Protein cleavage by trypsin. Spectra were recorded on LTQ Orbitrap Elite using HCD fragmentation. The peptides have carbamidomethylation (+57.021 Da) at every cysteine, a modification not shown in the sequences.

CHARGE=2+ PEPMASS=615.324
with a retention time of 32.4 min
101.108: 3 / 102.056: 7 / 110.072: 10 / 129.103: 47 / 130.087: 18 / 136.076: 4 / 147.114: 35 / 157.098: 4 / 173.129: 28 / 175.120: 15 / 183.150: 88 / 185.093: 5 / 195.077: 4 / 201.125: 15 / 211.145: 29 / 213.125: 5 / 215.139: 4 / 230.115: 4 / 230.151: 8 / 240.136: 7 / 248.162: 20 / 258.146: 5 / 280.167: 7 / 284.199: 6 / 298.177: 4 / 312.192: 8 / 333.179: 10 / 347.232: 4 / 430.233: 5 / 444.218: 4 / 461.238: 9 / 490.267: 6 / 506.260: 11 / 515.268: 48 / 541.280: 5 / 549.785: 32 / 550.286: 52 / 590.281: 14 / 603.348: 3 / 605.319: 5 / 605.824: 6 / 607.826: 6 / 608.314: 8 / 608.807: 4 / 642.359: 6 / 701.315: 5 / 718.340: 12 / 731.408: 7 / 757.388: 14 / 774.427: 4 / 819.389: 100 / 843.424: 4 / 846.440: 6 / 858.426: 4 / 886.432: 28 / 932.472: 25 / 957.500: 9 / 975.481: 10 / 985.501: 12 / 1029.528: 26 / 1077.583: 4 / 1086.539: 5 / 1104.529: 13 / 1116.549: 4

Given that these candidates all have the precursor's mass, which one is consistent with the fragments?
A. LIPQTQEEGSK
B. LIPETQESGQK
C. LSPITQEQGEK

C, peptide LSPITQEQGEK. Looking at matched b and y ions, we get 2 for A, 2 for B and 12 for C.

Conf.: secure
Fragment assignments: 101.11 (K immonium), 102.06 (E immonium), 129.10 (y1-H2O), 130.09 (y1-NH3), 147.11 (y1), 157.10 (int SP-CO), 173.13 (a2), 183.15 (int PI-CO), 185.09 (int SP), 201.13 (b2), 211.15 (int PI), 215.14 (int IT), 230.12 (int TQ), 258.15 (y2-H2O), 280.17 (b3-H2O), 298.18 (b3), 312.19 (int PIT), 333.18 (y3), 461.24 (y4), 506.26 (y9-H2O 2+), 515.27 (y9 2+), 590.28 (y5), 701.32 (y6-NH3), 718.34 (y6), 819.39 (y7), 932.47 (y8), 1029.53 (y9), 1116.55 (y10)